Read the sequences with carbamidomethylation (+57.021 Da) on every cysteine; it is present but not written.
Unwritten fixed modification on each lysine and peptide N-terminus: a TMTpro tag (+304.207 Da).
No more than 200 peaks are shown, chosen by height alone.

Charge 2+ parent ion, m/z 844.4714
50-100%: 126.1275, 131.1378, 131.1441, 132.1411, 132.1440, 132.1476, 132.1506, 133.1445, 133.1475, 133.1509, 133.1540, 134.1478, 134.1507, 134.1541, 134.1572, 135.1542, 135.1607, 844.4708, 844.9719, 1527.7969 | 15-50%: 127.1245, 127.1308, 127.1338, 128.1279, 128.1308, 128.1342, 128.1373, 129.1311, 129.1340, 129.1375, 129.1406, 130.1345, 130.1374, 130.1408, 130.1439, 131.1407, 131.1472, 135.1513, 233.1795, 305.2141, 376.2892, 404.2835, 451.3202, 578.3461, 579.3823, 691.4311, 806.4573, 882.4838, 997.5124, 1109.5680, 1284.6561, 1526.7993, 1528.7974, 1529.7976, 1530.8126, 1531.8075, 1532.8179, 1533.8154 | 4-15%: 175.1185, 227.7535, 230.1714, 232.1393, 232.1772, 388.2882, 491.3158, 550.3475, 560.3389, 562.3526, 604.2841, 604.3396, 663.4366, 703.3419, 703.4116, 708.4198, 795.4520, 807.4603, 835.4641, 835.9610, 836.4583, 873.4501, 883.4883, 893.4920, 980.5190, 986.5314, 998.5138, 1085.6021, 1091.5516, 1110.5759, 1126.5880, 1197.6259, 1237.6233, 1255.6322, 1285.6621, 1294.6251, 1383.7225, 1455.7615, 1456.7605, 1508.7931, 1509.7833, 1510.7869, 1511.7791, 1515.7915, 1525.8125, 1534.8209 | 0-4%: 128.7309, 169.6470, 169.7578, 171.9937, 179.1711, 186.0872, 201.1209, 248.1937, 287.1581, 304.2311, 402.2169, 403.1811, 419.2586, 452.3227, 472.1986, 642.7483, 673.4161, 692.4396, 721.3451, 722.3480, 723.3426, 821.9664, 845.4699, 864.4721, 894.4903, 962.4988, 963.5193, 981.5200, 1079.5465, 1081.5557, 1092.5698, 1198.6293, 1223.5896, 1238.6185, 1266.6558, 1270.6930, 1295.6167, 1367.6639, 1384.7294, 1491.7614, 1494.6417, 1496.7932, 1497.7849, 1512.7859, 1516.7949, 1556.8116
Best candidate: VSSIDSSEQK
Probability correct: 99%
Molecular formula: C59[13C]14H124N14[15N]4O26; Monoisotopic mass: 1686.9285 Da; Mass error: -0.2 ppm; Cleavages seen: 9 of 9; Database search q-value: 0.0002; From protein: Rho GTPase-activating protein 12 (ARHGAP12, Q8IWW6); Location: 615-624; Taxon: Homo sapiens; Measured neutral mass: 1686.928 Da; Residues whose order the peaks leave open: none
Peak labels:
126.1275,reporter
127.1245,reporter
127.1308,reporter
127.1338,reporter
128.1279,reporter
128.1308,reporter
128.1342,reporter
128.1373,reporter
129.1311,reporter
129.1340,reporter
129.1375,reporter
129.1406,reporter
130.1345,reporter
130.1374,reporter
130.1408,reporter
130.1439,reporter
131.1378,reporter
131.1407,reporter
131.1441,reporter
131.1472,reporter
132.1411,reporter
132.1440,reporter
132.1476,reporter
132.1506,reporter
133.1445,reporter
133.1475,reporter
133.1509,reporter
133.1540,reporter
134.1478,reporter
134.1507,reporter
134.1541,reporter
134.1572,reporter
135.1513,reporter
135.1542,reporter
135.1607,reporter
305.2141,tag ion
376.2892,a1
403.1811,int(SSID)
404.2835,b1
451.3202,y1
452.3227,y1 13C
491.3158,b2
550.3475,a3
560.3389,b3-H2O
562.3526,y2-NH3
578.3461,b3
579.3823,y2
663.4366,a4
673.4161,b4-H2O
691.4311,b4
692.4396,b4 13C
708.4198,y3
795.4520,y4
806.4573,b5
807.4603,b5 13C
835.4641,parent-H2O²⁺
835.9610,parent-H2O²⁺ 13C
836.4583,parent-H2O²⁺ 13C2
844.4708,parent²⁺
844.9719,parent²⁺ 13C
845.4699,parent²⁺ 13C2
864.4721,y5-H2O
882.4838,y5
883.4883,y5 13C
893.4920,b6
894.4903,b6 13C
980.5190,b7
981.5200,b7 13C
997.5124,y6
998.5138,y6 13C
1091.5516,b8-H2O
1109.5680,b8
1110.5759,b8 13C
1197.6259,y8
1198.6293,y8 13C
1237.6233,b9
1238.6185,b9 13C
1266.6558,y9-H2O
1284.6561,y9
1285.6621,y9 13C

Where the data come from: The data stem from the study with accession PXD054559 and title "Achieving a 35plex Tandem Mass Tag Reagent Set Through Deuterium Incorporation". Sampled organism(s): Homo sapiens. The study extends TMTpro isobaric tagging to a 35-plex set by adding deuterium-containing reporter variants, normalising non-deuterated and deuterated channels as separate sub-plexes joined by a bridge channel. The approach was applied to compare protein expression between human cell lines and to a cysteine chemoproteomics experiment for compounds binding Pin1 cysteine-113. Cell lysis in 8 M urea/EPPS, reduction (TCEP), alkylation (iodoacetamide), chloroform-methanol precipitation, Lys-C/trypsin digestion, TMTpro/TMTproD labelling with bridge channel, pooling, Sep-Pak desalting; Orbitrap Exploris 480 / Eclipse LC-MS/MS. Conditions of this sample: material: cells. The proteins were cleaved with trypsin. Precursors were fragmented using HCD.